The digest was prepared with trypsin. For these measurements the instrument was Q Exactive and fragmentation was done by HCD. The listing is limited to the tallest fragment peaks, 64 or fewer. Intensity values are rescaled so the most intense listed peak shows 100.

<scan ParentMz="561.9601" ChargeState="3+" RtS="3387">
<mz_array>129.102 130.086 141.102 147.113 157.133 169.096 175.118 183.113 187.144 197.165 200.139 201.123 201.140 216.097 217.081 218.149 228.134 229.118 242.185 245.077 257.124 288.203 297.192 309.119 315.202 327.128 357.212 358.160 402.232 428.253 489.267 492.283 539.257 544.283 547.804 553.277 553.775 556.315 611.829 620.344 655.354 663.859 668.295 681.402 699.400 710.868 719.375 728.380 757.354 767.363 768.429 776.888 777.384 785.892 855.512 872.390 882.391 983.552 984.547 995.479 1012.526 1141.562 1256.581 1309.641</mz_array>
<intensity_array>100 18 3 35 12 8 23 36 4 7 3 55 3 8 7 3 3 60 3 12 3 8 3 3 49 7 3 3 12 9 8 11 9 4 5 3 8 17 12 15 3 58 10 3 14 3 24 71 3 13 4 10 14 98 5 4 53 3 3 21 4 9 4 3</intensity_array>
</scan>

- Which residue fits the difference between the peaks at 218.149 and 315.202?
  The observed gap, 97.053, agrees with the residue mass of proline (P), 97.053.

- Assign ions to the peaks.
  y1 +K 147.113; y2 +A 218.149; y3 +P 315.202; y4 +S 402.232; y5 +S 489.267; y7 +PL 699.400; y8 +R 855.512; y8^2 428.253; y9 +Q 983.552; y9^2 492.283; y10^2 +Q 556.315; y11^2 +Q 620.344; y12^2 +S 663.859; y13^2 +E 728.380; y14^2 +D 785.892; b2 +LD 229.118; b3 +E 358.160; y1-18 129.102; y1-17 130.086; y2-18 200.139; y3-18 297.192; y10-17^2 547.804; y11-17^2 611.829; y13-18^2 719.375; y14-18^2 776.888; y14-17^2 777.384; a2 201.123; internal PA-28 141.102; internal PA 169.096; internal SQ 216.097; internal ES 217.081; internal DE 245.077; internal QQ 257.124; y9 M+1 984.547

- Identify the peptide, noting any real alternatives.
  LDESQQQRPLSSPAK
Posterior probability: 99%

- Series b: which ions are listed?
  b2 and b3.

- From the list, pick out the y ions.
  y1, y2, y3, y4, y5, y7, y8, y9, y10, y11, y12, y13 and y14.

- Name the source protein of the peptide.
  MAP7 domain-containing protein (TRIADDRAFT_56993, B3RX48, Trichoplax adhaerens), residues 112 to 126.